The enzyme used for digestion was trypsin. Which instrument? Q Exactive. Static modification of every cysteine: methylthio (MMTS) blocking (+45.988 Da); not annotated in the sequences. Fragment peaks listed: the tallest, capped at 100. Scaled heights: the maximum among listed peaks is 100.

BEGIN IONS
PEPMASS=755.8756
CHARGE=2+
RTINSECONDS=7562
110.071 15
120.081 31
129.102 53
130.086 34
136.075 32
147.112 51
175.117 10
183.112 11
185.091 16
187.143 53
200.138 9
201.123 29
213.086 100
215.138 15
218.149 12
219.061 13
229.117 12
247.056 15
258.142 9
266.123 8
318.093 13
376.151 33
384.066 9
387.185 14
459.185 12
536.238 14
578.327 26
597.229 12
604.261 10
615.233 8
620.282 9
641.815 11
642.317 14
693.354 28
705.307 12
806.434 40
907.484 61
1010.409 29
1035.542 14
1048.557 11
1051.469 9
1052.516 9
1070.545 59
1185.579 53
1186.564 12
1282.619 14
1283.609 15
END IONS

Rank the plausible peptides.
LDPDYTLDNGFLK
P(correct): 0.99

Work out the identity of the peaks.
120.08 is F immonium; 129.10 is y1-18; 130.09 is y1-17; 136.08 is Y immonium; 147.11 is y1; 185.09 is internal-DP-28; 187.14 is internal-TL-28; 201.12 is a2; 213.09 is internal-DP; 215.14 is internal-TL; 229.12 is b2; 376.15 is internal-PDY; 578.33 is y5; 604.26 is b5; 641.82 is y11^2; 642.32 is y11^2 M+1; 693.35 is y6; 705.31 is b6; 806.43 is y7; 907.48 is y8; 1070.55 is y9; 1185.58 is y10; 1282.62 is y11

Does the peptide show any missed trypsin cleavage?
None.

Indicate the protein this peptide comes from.
Alpha-1,2-mannosyltransferase MNN5 (MNN5, P46982), residues 458 to 470.

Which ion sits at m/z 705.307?
Peak m/z 705.307 -> b6: the first 6 residues (LDPDYT), charge 1+.